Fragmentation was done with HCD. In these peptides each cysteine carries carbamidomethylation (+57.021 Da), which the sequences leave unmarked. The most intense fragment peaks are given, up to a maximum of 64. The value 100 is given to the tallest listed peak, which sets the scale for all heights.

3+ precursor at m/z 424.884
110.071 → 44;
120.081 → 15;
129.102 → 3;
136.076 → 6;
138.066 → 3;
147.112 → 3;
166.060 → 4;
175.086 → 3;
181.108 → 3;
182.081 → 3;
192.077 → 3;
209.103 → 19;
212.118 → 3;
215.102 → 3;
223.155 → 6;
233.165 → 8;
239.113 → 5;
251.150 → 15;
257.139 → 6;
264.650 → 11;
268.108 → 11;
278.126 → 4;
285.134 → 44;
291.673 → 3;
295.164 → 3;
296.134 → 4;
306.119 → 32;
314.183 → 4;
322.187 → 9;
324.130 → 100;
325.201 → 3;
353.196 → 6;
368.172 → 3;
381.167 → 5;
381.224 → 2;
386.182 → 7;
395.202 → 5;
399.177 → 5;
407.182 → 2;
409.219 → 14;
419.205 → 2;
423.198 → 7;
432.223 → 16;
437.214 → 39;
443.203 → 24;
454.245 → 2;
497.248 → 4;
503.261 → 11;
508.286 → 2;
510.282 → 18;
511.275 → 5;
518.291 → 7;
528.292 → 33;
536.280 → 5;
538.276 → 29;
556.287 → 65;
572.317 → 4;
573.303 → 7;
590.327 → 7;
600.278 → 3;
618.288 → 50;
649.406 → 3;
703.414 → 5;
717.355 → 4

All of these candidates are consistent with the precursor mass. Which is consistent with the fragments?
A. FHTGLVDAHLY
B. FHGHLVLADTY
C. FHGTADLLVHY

Select A (FHTGLVDAHLY). Per candidate, the matched b and y ions number 10 for A, 2 for B and 3 for C.

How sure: firm, 99%
Peak assignments: 110.071 [imm. H], 120.081 [imm. F], 136.076 [imm. Y], 181.108 [internal AH-CO], 182.081 [y1], 209.103 [internal AH], 215.102 [internal VD], 223.155 [internal HL-CO], 239.113 [internal HT], 251.150 [internal HL], 257.139 [a2], 278.126 [internal HTG-H2O], 285.134 [b2], 295.164 [y2], 296.134 [internal HTG], 322.187 [internal AHL], 324.130 [internal DAH], 368.172 [b3-H2O], 386.182 [b3], 409.219 [internal HTGL], 419.205 [parent-NH3^3], 423.198 [internal VDAH], 432.223 [y3], 437.214 [internal DAHL], 443.203 [b4], 503.261 [y4], 528.292 [a5], 538.276 [b5-H2O], 556.287 [b5], 600.278 [y5-H2O], 618.288 [y5], 717.355 [y6]